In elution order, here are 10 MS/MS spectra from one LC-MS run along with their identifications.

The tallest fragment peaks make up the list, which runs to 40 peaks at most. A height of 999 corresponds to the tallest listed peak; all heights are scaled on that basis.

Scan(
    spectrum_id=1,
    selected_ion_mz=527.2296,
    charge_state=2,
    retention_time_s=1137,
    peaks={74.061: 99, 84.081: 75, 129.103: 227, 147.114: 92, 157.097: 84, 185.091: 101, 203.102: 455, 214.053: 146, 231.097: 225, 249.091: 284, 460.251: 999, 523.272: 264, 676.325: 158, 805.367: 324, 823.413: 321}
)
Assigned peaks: 460.251 [y4], 676.325 [y6 +TD], 805.367 [y7 +E], 249.091 [b2 +TM[Oxidation]], 185.091 [b2-CH4SO], 74.061 [a1], 203.102 [int. ET-CO], 231.097 [int. ET]
Candidate: TM[Oxidation]ETDPSTR - 90%

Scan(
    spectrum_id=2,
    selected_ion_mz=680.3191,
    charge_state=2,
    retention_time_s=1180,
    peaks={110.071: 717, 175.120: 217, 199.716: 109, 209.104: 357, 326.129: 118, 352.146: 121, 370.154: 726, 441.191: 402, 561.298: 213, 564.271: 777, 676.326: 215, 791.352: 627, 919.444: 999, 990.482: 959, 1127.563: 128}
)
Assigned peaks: 175.120 [y1 +R], 561.298 [y5], 676.326 [y6 +D], 791.352 [y7 +D], 919.444 [y8 +K], 990.482 [y9 +A], 564.271 [y10 2+ +H], 370.154 [b3 +MTH], 441.191 [b4 +A], 352.146 [b3-H2O], 209.104 [int. HA], 110.071 [Imm-H]
Candidate: MTHAKDDSEVAR - 99%

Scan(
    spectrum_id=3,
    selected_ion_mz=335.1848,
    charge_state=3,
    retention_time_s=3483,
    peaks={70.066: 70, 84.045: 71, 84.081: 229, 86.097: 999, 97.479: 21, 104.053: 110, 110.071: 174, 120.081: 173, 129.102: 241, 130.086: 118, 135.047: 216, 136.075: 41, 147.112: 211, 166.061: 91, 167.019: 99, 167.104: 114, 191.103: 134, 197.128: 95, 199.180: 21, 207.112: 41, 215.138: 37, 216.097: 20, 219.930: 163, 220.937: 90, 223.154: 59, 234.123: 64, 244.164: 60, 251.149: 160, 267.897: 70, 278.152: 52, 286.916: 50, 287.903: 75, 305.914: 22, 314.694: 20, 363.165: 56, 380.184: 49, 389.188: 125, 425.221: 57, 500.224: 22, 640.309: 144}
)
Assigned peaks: 147.112 [y1 +K], 278.152 [y2 +M], 425.221 [y3 +F], 640.309 [y5 +SQ], 389.188 [y6 2+ +H], 129.102 [y1-H2O], 130.086 [y1-NH3], 380.184 [y6-H2O 2+], 199.180 [a2], 216.097 [int. SQ], 223.154 [int. LH-CO], 251.149 [int. LH], 363.165 [int. SQF], 500.224 [int. HSQF], 84.045 [Imm-Q-NH3], 84.081 [Imm-K-NH3], 86.097 [Imm-L/I], 104.053 [Imm-M], 110.071 [Imm-H], 120.081 [Imm-F]
Candidate: LLHSQFMK - 99%

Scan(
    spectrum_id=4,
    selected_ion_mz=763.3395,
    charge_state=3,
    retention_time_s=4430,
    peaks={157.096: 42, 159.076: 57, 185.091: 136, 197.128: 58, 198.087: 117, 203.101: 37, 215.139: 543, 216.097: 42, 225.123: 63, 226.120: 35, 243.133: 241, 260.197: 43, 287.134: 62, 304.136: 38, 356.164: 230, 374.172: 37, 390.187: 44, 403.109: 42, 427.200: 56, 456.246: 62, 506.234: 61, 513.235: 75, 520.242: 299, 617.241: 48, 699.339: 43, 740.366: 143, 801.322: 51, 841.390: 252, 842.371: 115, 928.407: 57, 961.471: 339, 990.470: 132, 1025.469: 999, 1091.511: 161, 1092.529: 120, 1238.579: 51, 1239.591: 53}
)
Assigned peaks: 520.242 [y4], 841.390 [y7 +PSH], 928.407 [y8 +S], 1025.469 [y9 +P], 513.235 [y9 2+], 243.133 [b2 +EI], 374.172 [b3 +M], 456.246 [y4-CH4SO], 961.471 [y9-CH4SO], 225.123 [b2-H2O], 356.164 [b3-H2O], 427.200 [b4-H2O], 215.139 [a2], 157.096 [int. PS-CO], 185.091 [int. PS], 203.101 [int. TT], 403.109 [int. DDDG], 506.234 [int. PSPSH]
Candidate: EIMATTTDDDGIPSPSHPM[Oxidation]EK - 90%

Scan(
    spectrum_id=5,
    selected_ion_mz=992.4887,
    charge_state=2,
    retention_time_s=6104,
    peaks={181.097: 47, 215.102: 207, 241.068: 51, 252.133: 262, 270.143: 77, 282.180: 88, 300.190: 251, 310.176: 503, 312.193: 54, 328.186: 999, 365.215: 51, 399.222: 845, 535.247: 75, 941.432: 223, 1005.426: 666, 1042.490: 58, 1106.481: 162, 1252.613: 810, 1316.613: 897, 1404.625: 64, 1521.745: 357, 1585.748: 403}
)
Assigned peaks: 535.247 [y5], 1005.426 [y9], 1106.481 [y10 +T], 1316.613 [y12 +PI], 1585.748 [y15 +PTA], 215.102 [b2 +[Acetyl]-AT], 328.186 [b3 +I], 399.222 [b4 +A], 941.432 [y9-CH4SO], 1252.613 [y12-CH4SO], 1521.745 [y15-CH4SO], 310.176 [b3-H2O], 300.190 [a3], 252.133 [int. APT-H2O], 270.143 [int. APT], 282.180 [int. IAP], 312.193 [int. PIT]
Candidate: [Acetyl]-ATIAPTAPITPPM[Oxidation]ESTGDR - 90%

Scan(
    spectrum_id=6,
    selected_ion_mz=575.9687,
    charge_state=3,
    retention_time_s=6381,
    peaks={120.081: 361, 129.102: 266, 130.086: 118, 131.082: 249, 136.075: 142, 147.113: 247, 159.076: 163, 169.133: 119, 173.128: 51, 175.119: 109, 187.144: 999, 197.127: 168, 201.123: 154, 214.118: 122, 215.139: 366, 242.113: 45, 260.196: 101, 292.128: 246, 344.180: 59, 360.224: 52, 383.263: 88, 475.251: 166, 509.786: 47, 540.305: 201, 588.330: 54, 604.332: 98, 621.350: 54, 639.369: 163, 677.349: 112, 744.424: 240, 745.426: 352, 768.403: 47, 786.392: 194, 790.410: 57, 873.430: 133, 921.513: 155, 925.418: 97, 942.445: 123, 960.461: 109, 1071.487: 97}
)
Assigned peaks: 147.113 [y1 +K], 260.196 [y2 +L], 604.332 [y5 +TNE], 790.410 [y6 +W], 677.349 [y11 2+], 159.076 [b2 +SA], 129.102 [y1-H2O], 130.086 [y1-NH3], 242.113 [b3-H2O], 131.082 [a2]
Candidate: SATIVNVNHWTNELK - 90%

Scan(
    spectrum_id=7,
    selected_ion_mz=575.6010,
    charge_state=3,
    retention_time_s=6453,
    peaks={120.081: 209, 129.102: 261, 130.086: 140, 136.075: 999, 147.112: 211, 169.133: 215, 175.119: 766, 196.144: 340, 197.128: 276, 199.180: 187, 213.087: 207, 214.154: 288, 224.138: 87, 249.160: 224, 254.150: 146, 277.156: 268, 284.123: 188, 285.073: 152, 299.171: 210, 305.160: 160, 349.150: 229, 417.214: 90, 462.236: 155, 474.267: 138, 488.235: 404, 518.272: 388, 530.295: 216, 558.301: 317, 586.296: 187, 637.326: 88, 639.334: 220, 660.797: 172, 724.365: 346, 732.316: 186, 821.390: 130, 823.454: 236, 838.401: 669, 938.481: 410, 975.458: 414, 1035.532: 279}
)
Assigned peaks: 175.119 [y1 +R], 474.267 [y4 +LAD], 637.326 [y5 +Y], 724.365 [y6 +S], 838.401 [y7 +N], 975.458 [y8 +H], 488.235 [y8 2+], 586.296 [y10 2+ +PV], 660.797 [y11 2+ +C[Methylthio]], 821.390 [y7-NH3], 224.138 [b2-H2O], 732.316 [b6-H2O], 214.154 [a2], 169.133 [int. PV-CO], 197.128 [int. PV], 249.160 [int. LY-CO], 277.156 [int. LY], 136.075 [Imm-Y]
Candidate: QLYC[Methylthio]PVHNSYLADR - 99%
Probable co-eluting peptide: IPDAIESYIK/2 at m/z 574.81, with 147.112 [y1], 639.334 [b6], 823.454 [y7], 938.481 [y8], 1035.532 [y9]

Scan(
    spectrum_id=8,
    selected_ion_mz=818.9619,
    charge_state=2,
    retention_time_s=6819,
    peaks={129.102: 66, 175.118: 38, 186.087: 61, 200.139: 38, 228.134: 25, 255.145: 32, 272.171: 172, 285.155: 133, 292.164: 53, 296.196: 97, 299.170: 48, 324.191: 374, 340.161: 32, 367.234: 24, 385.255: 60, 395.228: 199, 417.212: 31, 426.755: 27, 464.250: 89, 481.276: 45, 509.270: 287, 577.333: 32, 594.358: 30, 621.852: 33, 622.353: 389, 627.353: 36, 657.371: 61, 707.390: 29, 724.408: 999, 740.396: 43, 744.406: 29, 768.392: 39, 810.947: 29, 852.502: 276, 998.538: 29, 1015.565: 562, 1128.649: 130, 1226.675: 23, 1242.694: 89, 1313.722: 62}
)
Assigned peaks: 175.118 [y1 +R], 272.171 [y2 +P], 385.255 [y3 +I], 627.353 [y5 +NQ], 724.408 [y6 +P], 852.502 [y7 +K], 426.755 [y7 2+], 1015.565 [y8 +Y], 1128.649 [y9 +I], 1242.694 [y10 +N], 621.852 [y10 2+], 1313.722 [y11 +A], 657.371 [y11 2+], 324.191 [b3 +[Gln->pyro-Glu]-QLV], 395.228 [b4 +A], 509.270 [b5 +N], 622.353 [b6 +I], 255.145 [y2-NH3], 998.538 [y8-NH3], 768.392 [b7-NH3], 296.196 [a3], 367.234 [a4], 481.276 [a5], 594.358 [a6], 186.087 [int. AN], 200.139 [int. NI-CO], 228.134 [int. NI], 285.155 [int. VAN], 292.164 [int. YK], 299.170 [int. ANI], 340.161 [int. PNQ]
Candidate: [Gln->pyro-Glu]-QLVANIYKPNQIPR - 99%

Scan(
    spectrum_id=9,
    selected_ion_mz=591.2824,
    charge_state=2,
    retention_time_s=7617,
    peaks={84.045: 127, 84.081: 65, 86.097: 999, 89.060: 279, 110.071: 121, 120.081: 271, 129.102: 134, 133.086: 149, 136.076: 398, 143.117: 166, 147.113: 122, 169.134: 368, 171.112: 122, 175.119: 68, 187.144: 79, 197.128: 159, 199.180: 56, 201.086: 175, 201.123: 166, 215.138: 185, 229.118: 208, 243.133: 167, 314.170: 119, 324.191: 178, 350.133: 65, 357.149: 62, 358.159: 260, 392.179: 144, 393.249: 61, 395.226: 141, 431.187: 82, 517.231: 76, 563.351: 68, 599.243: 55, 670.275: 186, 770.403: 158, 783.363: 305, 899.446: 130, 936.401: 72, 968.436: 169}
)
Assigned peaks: 175.119 [y1 +R], 599.243 [y4 +QFC[Methylthio]], 670.275 [y5 +A], 783.363 [y6 +L], 392.179 [y6 2+], 968.436 [y8 +GQ], 84.045 [Imm-Q-NH3], 86.097 [Imm-L/I], 120.081 [Imm-F]
Candidate: GGVGQLAQFC[Methylthio]R - 99%

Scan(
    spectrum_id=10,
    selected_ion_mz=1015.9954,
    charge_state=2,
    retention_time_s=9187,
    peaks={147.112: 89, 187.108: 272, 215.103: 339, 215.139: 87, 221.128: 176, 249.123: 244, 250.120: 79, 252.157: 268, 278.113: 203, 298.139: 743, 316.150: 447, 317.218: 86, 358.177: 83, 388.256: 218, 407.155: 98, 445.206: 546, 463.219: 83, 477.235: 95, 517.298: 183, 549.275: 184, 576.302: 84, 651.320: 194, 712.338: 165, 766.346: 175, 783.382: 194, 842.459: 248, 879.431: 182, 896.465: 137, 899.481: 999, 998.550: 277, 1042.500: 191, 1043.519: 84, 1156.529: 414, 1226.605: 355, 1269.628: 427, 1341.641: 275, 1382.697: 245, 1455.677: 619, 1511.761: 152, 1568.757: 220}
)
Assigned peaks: 651.320 [y5], 766.346 [y6 +D], 879.431 [y7 +I], 1042.500 [y8 +Y], 1156.529 [y9 +N], 1269.628 [y10 +L], 1382.697 [y11 +I], 1511.761 [y12 +E], 215.139 [a2], 407.155 [int. ENY]
Candidate: LENYEILNYIDFNSQR - 99%

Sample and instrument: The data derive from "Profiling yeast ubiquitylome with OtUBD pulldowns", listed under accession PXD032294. The sample analysed here came from Saccharomyces cerevisiae. Experimental condition: material: whole cell lysate, affinity pulldown eluate; medium: YPD; time: mid-exponential phase. The digestion used trypsin. Run on Q Exactive.